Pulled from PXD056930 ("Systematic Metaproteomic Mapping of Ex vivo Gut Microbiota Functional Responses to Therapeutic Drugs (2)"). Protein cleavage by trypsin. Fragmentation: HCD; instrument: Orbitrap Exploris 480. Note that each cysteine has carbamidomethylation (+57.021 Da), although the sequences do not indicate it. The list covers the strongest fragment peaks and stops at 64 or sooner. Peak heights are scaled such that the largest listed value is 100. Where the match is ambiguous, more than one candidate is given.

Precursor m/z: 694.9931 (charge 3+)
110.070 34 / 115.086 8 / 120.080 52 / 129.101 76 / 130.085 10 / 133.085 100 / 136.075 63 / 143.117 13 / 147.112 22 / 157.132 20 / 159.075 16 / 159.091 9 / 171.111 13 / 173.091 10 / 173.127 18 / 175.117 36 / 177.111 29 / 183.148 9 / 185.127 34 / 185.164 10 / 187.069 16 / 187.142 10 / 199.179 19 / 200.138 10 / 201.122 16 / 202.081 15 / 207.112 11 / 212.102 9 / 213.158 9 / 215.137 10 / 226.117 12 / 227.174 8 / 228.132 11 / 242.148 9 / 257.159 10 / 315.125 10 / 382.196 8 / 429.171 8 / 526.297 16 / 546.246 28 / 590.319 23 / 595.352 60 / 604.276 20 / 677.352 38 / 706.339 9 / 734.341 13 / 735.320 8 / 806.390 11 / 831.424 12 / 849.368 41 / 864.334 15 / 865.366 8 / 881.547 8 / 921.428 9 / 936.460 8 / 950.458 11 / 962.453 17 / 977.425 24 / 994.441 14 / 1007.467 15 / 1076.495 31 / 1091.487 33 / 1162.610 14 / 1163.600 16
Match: GETYHFELVSNESGSGITR
Chance of being right: 0.90
Other candidates: nothing close
Mods: none
Calculated mass: 2081.9654 Da
Precursor error: -3.8 ppm
Intensity explained: 29%
Cleavages seen: 7 of 18
Observed mass: 2081.957 Da
Peak assignments:
  110.070 immonium H
  120.080 immonium F
  136.075 immonium Y
  159.075 a2
  175.117 y1
  187.069 b2
  202.081 int GSG
  590.319 y6
  677.352 y7
  806.390 y8
  977.425 b8
  1007.467 y10
  1076.495 b9